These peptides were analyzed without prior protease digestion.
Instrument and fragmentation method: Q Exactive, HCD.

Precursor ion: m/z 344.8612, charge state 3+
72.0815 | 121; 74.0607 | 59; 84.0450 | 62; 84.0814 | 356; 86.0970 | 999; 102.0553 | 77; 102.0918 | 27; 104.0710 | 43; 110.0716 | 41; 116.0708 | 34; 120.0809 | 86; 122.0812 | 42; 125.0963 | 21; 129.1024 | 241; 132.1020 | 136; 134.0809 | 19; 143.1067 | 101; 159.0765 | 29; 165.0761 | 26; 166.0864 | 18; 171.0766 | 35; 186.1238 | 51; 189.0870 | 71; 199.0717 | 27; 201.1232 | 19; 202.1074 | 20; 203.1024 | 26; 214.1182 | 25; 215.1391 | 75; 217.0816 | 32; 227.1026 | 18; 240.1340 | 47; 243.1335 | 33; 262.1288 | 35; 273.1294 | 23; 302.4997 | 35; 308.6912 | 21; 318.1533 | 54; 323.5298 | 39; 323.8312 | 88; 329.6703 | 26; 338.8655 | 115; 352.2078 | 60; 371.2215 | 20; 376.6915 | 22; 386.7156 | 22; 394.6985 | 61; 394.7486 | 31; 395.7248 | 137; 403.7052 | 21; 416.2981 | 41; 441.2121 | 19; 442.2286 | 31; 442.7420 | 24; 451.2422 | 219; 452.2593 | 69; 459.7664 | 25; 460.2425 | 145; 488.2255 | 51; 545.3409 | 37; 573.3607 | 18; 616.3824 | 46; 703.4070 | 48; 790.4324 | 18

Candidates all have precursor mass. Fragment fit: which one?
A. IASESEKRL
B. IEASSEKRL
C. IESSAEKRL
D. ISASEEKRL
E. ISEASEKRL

Answer: C

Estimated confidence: confident, 99%
Fragment matches: [(132.1020, "y1+"), (416.2981, "y3+"), (545.3409, "y4+"), (616.3824, "y5+"), (308.6912, "y5++"), (703.4070, "y6+"), (352.2078, "y6++"), (790.4324, "y7+"), (395.7248, "y7++"), (460.2425, "y8++"), (243.1335, "b2+"), (451.2422, "b8++"), (386.7156, "y7-H2O++"), (442.2286, "b8-H2O++"), (215.1391, "a2+"), (159.0765, "int. SA"), (189.0870, "int. ES-CO"), (199.0717, "int. ES-H2O"), (217.0816, "int. ES"), (84.0450, "immonium E-H2O"), (84.0814, "immonium K-NH3"), (86.0970, "immonium L/I"), (102.0553, "immonium E")]